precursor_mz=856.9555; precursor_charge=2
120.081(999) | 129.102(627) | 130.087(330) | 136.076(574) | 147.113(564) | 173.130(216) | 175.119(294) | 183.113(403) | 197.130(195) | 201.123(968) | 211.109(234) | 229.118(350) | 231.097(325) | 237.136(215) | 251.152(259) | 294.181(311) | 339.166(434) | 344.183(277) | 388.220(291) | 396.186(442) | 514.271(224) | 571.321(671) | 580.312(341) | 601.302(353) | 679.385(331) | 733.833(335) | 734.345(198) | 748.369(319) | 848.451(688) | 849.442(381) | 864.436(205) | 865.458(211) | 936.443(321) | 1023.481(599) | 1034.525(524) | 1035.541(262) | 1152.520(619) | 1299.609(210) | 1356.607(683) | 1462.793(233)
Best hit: TEIVHVWPGTDAFLK
Reliability: 90%
Modified residues: none
Monoisotopic mass: 1711.8934 Da
Precursor mass error: +1.8 ppm
Explained intensity: 33%
Bonds covered: 6 of 14
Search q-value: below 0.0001
Measured neutral mass: 1711.896 Da
Order taken from the database: T1-E2, V4-H5, P8-L14
Annotation: 120.08 = Imm-F, 129.10 = y1-H2O, 130.09 = y1-NH3, 147.11 = y1, 231.10 = b2, 344.18 = b3, 580.31 = b5, 679.39 = b6, 848.45 = y8, 865.46 = b7, 1034.53 = y9

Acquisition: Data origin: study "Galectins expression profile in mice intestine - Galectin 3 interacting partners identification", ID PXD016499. The sample material stems from Mus musculus. Protein digestion was performed with trypsin. Fragmentation = HCD.